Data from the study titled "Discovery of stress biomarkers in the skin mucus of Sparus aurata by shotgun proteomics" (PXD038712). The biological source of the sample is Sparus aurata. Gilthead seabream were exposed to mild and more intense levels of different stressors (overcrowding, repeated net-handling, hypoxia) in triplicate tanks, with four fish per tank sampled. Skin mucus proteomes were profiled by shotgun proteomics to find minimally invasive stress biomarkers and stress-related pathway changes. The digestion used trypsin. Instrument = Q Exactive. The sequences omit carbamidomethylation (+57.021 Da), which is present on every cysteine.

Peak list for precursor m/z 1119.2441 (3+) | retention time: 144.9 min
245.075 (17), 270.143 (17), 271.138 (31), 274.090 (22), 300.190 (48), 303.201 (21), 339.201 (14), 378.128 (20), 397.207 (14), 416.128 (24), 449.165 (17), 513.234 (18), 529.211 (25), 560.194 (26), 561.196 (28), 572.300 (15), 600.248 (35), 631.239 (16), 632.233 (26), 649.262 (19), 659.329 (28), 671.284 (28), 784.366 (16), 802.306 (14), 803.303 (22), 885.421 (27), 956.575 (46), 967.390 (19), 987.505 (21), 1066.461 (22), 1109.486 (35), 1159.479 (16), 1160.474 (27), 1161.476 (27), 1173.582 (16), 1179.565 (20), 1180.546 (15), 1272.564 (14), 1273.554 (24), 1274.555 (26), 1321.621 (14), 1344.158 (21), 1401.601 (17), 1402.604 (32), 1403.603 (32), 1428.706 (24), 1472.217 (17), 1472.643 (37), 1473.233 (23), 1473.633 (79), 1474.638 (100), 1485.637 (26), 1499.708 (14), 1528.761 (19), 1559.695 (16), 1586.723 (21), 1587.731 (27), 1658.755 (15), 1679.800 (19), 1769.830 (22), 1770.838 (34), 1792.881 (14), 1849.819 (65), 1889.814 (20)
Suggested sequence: TVVLSGIESLALGDAHITNYQWSLQSGPDGVK - probable, 90%
Chemical formula: C149H235N39O49 | Mass error: +0.3 ppm | Intensity explained: 15% | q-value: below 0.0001 | Neutral mass: 3354.710 Da
Fragment ions: 303.201 (y3), 572.300 (y6), 659.329 (y7), 987.505 (y10), 1173.582 (y11), 1679.800 (y15), 1792.881 (y16), 1428.706 (y27²⁺), 1472.217 (y28²⁺), 1528.761 (y29²⁺), 300.190 (b3)